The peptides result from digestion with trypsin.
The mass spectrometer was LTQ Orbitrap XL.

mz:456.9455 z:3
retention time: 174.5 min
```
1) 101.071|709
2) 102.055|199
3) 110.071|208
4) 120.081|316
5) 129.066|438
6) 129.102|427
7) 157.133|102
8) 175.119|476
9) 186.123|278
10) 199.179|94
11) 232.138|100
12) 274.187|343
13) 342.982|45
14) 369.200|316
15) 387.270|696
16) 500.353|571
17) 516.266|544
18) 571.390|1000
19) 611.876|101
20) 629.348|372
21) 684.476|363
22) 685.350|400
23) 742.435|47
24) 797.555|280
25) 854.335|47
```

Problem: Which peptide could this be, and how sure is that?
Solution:
* GAEEGKLIALIVR [99%]

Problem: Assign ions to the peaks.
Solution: 101.071 [a2], 102.055 [Imm-E], 129.066 [b2], 175.119 [y1], 186.123 [internal GK], 274.187 [y2], 387.270 [y3], 500.353 [y4], 571.390 [y5], 611.876 [y11-H2O²⁺], 684.476 [y6], 685.350 [b7], 797.555 [y7]

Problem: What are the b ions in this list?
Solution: b2 and b7.

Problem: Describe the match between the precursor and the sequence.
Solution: Expected m/z 456.9452; deviation +0.7 ppm.

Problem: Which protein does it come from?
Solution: Proline--tRNA ligase (proS, Q88NK2), residues 285 to 297.

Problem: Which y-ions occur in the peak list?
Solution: y1, y2, y3, y4, y5, y6 and y7.